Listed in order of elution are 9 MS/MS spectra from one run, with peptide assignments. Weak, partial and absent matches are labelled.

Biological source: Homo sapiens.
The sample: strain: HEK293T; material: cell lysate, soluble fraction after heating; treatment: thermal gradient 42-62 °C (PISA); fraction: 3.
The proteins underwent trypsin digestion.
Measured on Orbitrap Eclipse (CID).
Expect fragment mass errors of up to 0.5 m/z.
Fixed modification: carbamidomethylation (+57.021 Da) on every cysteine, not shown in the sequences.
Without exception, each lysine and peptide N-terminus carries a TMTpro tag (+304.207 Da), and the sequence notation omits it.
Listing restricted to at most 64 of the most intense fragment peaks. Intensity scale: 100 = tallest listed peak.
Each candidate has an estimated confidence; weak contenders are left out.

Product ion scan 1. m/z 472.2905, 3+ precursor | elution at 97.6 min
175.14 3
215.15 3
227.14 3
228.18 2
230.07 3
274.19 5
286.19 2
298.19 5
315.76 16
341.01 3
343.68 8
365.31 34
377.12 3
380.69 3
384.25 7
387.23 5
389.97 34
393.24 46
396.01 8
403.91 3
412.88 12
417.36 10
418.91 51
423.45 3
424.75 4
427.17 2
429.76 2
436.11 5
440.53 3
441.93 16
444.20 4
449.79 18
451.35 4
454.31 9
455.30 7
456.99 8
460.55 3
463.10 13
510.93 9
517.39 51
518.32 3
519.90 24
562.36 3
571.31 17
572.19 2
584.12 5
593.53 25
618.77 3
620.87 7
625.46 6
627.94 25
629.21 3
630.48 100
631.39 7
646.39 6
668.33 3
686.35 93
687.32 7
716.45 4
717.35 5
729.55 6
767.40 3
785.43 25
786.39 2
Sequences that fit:
1. IVLVDD(-h2o)SIVR (tentative)
2. IVLVDDS(-h2o)IVR (speculative)
3. IVLVD(-h2o)DSIVR (speculative)
Same sequence; the site is what is uncertain.
Species: Homo sapiens; Observed mass: 1413.850 Da
Fragment matches (best match):
| m/z | ion |
|---|---|
| 175.14 | y1 |
| 274.19 | y2 |
| 387.23 | y3 |
| 571.31 | y5 |
| 286.19 | y5^2+ |
| 686.35 | y6 |
| 343.68 | y6^2+ |
| 785.43 | y7 |
| 393.24 | y7^2+ |
| 449.79 | y8^2+ |
| 517.39 | b2 |
| 630.48 | b3 |
| 315.76 | b3^2+ |
| 729.55 | b4 |
| 365.31 | b4^2+ |
| 518.32 | b2 M+1 |
| 572.19 | y5 M+1 |
| 631.39 | b3 M+1 |
| 687.32 | y6 M+1 |
| 786.39 | y7 M+1 |

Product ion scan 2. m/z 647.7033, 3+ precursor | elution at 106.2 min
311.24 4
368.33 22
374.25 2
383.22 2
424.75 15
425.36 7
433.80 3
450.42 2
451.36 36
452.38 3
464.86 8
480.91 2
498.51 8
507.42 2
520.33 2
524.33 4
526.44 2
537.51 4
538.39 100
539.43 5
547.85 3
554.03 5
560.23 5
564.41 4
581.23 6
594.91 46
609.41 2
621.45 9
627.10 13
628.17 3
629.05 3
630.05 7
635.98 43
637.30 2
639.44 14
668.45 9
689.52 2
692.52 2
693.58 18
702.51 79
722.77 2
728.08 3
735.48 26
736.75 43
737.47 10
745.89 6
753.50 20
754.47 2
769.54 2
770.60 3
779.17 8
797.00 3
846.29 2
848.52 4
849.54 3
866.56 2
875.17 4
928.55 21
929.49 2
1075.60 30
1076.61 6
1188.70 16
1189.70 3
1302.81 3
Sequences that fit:
1. YISPYFINTSK (firm)
PTMs: only the fixed ones; Theoretical neutral mass: 1940.0904 Da; Backbone bonds with an ion: 7 of 10; Species: Homo sapiens; Observed mass: 1940.088 Da; Peptide ends: one end was not made by the enzyme
Fragment matches:
| m/z | ion |
|---|---|
| 451.36 | y1 |
| 538.39 | y2 |
| 639.44 | y3 |
| 753.50 | y4 |
| 866.56 | y5 |
| 433.80 | y5^2+ |
| 507.42 | y6^2+ |
| 668.45 | b3 |
| 928.55 | b5 |
| 464.86 | b5^2+ |
| 1075.60 | b6 |
| 1188.70 | b7 |
| 594.91 | b7^2+ |
| 1302.81 | b8 |
| 702.51 | b9^2+ |
| 745.89 | b10^2+ |
| 621.45 | y3-18 |
| 735.48 | y4-18 |
| 848.52 | y5-18 |
| 424.75 | y5-18^2+ |
| 693.58 | b9-18^2+ |
| 737.47 | y10^2+ or a4 |
| 452.38 | y1 M+1 |
| 539.43 | y2 M+1 |
| 754.47 | y4 M+1 |
| 929.49 | b5 M+1 |
| 1076.61 | b6 M+1 |
| 1189.70 | b7 M+1 |

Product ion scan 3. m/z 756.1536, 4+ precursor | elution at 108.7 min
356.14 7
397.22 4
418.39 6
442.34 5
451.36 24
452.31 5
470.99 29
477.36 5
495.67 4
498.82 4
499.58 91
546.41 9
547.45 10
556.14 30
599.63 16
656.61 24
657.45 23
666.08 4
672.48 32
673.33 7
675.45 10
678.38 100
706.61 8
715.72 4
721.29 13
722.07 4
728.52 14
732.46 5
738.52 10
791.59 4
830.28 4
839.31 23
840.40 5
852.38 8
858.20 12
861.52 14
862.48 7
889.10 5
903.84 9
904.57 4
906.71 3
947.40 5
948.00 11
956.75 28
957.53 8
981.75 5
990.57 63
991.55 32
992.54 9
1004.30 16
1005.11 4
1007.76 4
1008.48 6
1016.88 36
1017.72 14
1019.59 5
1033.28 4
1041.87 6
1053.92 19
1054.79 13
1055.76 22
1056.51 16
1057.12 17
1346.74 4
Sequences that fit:
1. IQEGEEPEEFW(diox)NSLGGKK (fair)
Observed mass: 3020.585 Da
Fragment matches:
| m/z | ion |
|---|---|
| 451.36 | y1 |
| 442.34 | y2^2+ |
| 470.99 | y3^2+ |
| 499.58 | y4^2+ |
| 556.14 | y5^2+ |
| 599.63 | y6^2+ |
| 656.61 | y7^2+ |
| 839.31 | y9^2+ |
| 903.84 | y10^2+ |
| 1016.88 | y12^2+ |
| 678.38 | y12^3+ |
| 721.29 | y13^3+ |
| 418.39 | b1 |
| 546.41 | b2 |
| 675.45 | b3 |
| 732.46 | b4 |
| 861.52 | b5 |
| 990.57 | b6 |
| 956.75 | b13^2+ |
| 1004.30 | b14-18^2+ |
| 452.31 | y1 M+1 |
| 862.48 | b5 M+1 |
| 991.55 | b6 M+1 |

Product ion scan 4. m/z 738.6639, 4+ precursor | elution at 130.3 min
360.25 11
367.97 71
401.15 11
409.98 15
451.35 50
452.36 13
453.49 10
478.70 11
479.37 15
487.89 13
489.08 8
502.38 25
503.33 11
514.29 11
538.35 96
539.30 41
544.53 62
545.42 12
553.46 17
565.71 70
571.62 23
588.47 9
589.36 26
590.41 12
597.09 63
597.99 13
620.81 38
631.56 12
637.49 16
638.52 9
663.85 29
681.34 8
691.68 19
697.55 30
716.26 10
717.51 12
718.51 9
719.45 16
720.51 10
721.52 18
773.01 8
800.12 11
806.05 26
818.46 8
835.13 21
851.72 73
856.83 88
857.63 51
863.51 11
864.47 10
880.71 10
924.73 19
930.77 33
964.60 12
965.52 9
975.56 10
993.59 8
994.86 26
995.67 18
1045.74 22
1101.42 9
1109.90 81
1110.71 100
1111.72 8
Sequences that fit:
1. IN(deam)GEVSSISSKFETEPVSK (good)
PTMs: deamidation on N2; Theoretical neutral mass: 2950.6321 Da; Backbone bonds with an ion: 10 of 18; Species: Homo sapiens; Observed mass: 2950.626 Da
Fragment matches:
| m/z | ion |
|---|---|
| 451.35 | y1 |
| 538.35 | y2 |
| 637.49 | y3 |
| 367.97 | y4^2+ |
| 863.51 | y5 |
| 964.60 | y6 |
| 620.81 | y8^2+ |
| 880.71 | y10^2+ |
| 719.45 | b4 |
| 818.46 | b5 |
| 597.09 | b9^2+ |
| 856.83 | b11^2+ |
| 994.86 | b13^2+ |
| 1109.90 | b15^2+ |
| 452.36 | y1 M+1 |
| 539.30 | y2 M+1 |
| 965.52 | y6 M+1 |

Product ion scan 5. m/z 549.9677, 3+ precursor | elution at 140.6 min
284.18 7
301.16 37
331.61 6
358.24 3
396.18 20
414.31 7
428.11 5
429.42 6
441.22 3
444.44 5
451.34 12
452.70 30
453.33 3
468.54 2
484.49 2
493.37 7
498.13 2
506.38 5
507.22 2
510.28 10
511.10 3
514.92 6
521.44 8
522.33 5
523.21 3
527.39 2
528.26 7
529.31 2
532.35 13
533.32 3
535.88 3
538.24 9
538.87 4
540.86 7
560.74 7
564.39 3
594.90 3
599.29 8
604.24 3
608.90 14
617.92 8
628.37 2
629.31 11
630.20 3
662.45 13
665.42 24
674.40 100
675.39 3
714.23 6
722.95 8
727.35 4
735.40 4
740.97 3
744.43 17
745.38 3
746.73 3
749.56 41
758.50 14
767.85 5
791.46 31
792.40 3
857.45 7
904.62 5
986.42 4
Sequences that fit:
1. PFLELDTNLPAN (firm)
PTMs: only the fixed ones; Theoretical neutral mass: 1646.8840 Da; Backbone bonds with an ion: 9 of 11; Observed mass: 1646.881 Da; Peptide ends: one end was not made by the enzyme
Fragment matches:
| m/z | ion |
|---|---|
| 301.16 | y3 |
| 414.31 | y4 |
| 528.26 | y5 |
| 629.31 | y6 |
| 744.43 | y7 |
| 857.45 | y8 |
| 986.42 | y9 |
| 662.45 | b3 |
| 791.46 | b4 |
| 904.62 | b5 |
| 617.92 | b8^2+ |
| 674.40 | b9^2+ |
| 722.95 | b10^2+ |
| 758.50 | b11^2+ |
| 284.18 | y3-17 |
| 532.35 | b2-17 |
| 608.90 | b8-18^2+ |
| 665.42 | b9-18^2+ |
| 749.56 | b11-18^2+ |
| 521.44 | a2 |
| 396.18 | y4-18 or b4^2+ |
| 510.28 | b6^2+ or y5-18 |
| 529.31 | y5 M+1 |
| 533.32 | b2-17 M+1 |
| 630.20 | y6 M+1 |
| 745.38 | y7 M+1 |
| 792.40 | b4 M+1 |

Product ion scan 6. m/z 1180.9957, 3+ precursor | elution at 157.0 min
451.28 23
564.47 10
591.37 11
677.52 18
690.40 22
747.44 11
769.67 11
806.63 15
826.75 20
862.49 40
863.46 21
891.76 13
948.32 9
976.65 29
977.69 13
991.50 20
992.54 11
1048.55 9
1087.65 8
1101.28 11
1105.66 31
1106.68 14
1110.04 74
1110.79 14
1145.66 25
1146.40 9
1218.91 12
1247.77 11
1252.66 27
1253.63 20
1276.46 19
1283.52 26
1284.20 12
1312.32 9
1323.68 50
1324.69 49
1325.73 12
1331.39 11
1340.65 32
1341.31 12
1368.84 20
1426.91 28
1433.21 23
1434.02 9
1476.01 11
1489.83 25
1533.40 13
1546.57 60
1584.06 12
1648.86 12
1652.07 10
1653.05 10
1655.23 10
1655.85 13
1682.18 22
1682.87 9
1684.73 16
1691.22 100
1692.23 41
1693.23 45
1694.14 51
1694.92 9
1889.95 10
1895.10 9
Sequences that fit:
1. ATNVGDEGGFAPNILENKEGLELLK (firm)
PTMs: only the fixed ones; Theoretical neutral mass: 3539.9657 Da; Backbone bonds with an ion: 16 of 24; Species: Homo sapiens; Observed mass: 3539.965 Da; Peptide ends: one end was not made by the enzyme
Fragment matches:
| m/z | ion |
|---|---|
| 451.28 | y1 |
| 564.47 | y2 |
| 677.52 | y3 |
| 806.63 | y4 |
| 976.65 | y6 |
| 1105.66 | y7 |
| 769.67 | y8^2+ |
| 1652.07 | y9 |
| 826.75 | y9^2+ |
| 1110.04 | y14^2+ |
| 1145.66 | y15^2+ |
| 1340.65 | y19^2+ |
| 1476.01 | y22^2+ |
| 591.37 | b3 |
| 690.40 | b4 |
| 747.44 | b5 |
| 862.49 | b6 |
| 991.50 | b7 |
| 1048.55 | b8 |
| 1252.66 | b10 |
| 1323.68 | b11 |
| 1889.95 | b16 |
| 1283.52 | b19^2+ |
| 1433.21 | b22^2+ |
| 1087.65 | y7-18 |
| 1331.39 | y19-18^2+ |
| 1218.91 | y16^2+ or b18^2+ |
| 863.46 | b6 M+1 |
| 977.69 | y6 M+1 |
| 992.54 | b7 M+1 |
| 1106.68 | y7 M+1 |
| 1253.63 | b10 M+1 |
| 1324.69 | b11 M+1 |
| 1653.05 | y9 M+1 |

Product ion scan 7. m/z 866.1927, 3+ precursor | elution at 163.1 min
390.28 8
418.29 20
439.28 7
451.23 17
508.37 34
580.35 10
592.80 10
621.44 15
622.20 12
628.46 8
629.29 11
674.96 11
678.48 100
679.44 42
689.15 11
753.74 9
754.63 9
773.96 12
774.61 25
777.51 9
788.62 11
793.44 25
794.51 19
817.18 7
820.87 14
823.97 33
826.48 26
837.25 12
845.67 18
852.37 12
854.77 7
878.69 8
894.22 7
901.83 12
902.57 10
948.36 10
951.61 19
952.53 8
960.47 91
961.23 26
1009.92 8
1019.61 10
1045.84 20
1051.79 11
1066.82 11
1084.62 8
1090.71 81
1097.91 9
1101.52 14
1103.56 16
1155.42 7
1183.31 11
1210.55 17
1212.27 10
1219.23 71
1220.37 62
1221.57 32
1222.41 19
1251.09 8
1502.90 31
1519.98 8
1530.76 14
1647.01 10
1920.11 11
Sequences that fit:
1. LPIPRPGEVLGLVGTN(deam)GIGK (firm)
PTMs: deamidation on N16; Theoretical neutral mass: 2595.5609 Da; Backbone bonds with an ion: 11 of 19; Species: Homo sapiens; Observed mass: 2595.556 Da
Fragment matches:
| m/z | ion |
|---|---|
| 451.23 | y1 |
| 508.37 | y2 |
| 621.44 | y3 |
| 678.48 | y4 |
| 793.44 | y5 |
| 951.61 | y7 |
| 418.29 | b1 |
| 628.46 | b3 |
| 689.15 | b10^2+ |
| 773.96 | b12^2+ |
| 823.97 | b13^2+ |
| 852.37 | b14^2+ |
| 902.57 | b15^2+ |
| 960.47 | b16^2+ |
| 390.28 | a1 |
| 679.44 | y4 M+1 |
| 952.53 | y7 M+1 |

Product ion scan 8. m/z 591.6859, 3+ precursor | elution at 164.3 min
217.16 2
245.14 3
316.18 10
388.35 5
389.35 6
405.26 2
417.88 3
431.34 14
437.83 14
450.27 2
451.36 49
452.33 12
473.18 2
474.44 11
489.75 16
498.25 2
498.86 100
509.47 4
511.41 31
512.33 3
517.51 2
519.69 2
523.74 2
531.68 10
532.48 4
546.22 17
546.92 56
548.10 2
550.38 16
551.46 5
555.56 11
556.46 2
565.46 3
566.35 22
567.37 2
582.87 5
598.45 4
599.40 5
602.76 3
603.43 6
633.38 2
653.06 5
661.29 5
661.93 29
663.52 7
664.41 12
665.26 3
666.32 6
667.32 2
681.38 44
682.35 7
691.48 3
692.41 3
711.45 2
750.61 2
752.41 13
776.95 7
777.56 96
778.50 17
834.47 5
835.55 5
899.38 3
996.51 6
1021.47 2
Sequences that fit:
1. LVFLPFADDK (firm)
PTMs: only the fixed ones; Theoretical neutral mass: 1772.0370 Da; Backbone bonds with an ion: 8 of 9; Species: Homo sapiens; Observed mass: 1772.036 Da; Peptide ends: one end was not made by the enzyme
Fragment matches:
| m/z | ion |
|---|---|
| 451.36 | y1 |
| 566.35 | y2 |
| 681.38 | y3 |
| 752.41 | y4 |
| 450.27 | y5^2+ |
| 996.51 | y6 |
| 498.86 | y6^2+ |
| 555.56 | y7^2+ |
| 517.51 | b2 |
| 664.41 | b3 |
| 777.56 | b4 |
| 437.83 | b5^2+ |
| 511.41 | b6^2+ |
| 546.92 | b7^2+ |
| 661.93 | b9^2+ |
| 489.75 | y6-18^2+ |
| 452.33 | y1 M+1 |
| 567.37 | y2 M+1 |
| 665.26 | b3 M+1 |
| 682.35 | y3 M+1 |
| 778.50 | b4 M+1 |

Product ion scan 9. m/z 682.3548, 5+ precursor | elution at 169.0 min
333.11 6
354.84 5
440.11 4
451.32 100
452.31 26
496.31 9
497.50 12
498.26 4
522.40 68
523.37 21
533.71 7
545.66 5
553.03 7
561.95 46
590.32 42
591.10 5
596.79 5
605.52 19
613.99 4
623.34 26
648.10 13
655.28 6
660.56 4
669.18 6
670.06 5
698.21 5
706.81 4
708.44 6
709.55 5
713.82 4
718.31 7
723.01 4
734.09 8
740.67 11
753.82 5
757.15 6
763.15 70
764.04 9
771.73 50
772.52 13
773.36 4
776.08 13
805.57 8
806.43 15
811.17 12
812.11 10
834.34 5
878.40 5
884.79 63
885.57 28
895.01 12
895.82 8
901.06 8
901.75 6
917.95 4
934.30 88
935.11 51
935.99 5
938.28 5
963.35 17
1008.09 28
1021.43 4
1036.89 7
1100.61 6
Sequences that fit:
1. SGPFGQIFRPDN(deam)FVFGQSGAGNNWAK (fair)
2. SGPFGQIFRPDNFVFGQSGAGNN(deam)WAK (speculative)
3. SGPFGQIFRPDNFVFGQSGAGN(deam)NWAK (speculative)
Same sequence; the site is what is uncertain.
Observed mass: 3406.738 Da
Fragment matches (best match):
| m/z | ion |
|---|---|
| 451.32 | y1 |
| 522.40 | y2 |
| 708.44 | y3 |
| 354.84 | y3^2+ |
| 497.50 | y6^2+ |
| 806.43 | y19^3+ |
| 878.40 | b6 |
| 496.31 | b7^2+ |
| 648.10 | b9^2+ |
| 884.79 | b13^2+ |
| 934.30 | b14^2+ |
| 1008.09 | b15^2+ |
| 1100.61 | b17^2+ |
| 452.31 | y1 M+1 |
| 523.37 | y2 M+1 |